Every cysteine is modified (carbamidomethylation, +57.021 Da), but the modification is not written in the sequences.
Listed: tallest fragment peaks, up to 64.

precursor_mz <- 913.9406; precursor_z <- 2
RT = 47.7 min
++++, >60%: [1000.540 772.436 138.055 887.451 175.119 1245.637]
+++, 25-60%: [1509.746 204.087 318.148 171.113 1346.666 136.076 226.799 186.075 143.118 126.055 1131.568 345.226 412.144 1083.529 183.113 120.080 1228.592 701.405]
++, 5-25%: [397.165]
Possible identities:
1. GIM[Oxidation]YTNMLDAQIDAVR (confidence 99%)
Modified residues: oxidation on M3
Formula: C77H127N21O26S2
Monoisotopic mass: 1825.8703 Da
Precursor mass error: -2.0 ppm
Matched intensity: 67%
Cleavages seen: 11 of 15
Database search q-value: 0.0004
Protein's organism: Olea europaea
Neutral mass: 1825.867 Da
Order taken from the database: G1-I2, Q11-D13, A14-V15
Identified fragments:
  136.08 immonium Y
  143.12 a2
  171.11 b2
  175.12 y1
  318.15 b3
  345.23 y3
  701.41 y6
  772.44 y7
  887.45 y8
  1000.54 y9
  1131.57 y10
  1228.59 y11-17
  1245.64 y11
  1346.67 y12
  1509.75 y13

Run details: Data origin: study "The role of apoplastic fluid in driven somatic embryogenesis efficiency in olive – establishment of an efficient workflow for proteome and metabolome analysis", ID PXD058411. In terms of species, the sample is from Olea europaea subsp. europaea. Recorded for this sample: strain: cultivar Galega vulgar, embryogenic line; material: conditioned culture medium (secretome). Digestion: trypsin. Instrument: Orbitrap Exploris 240.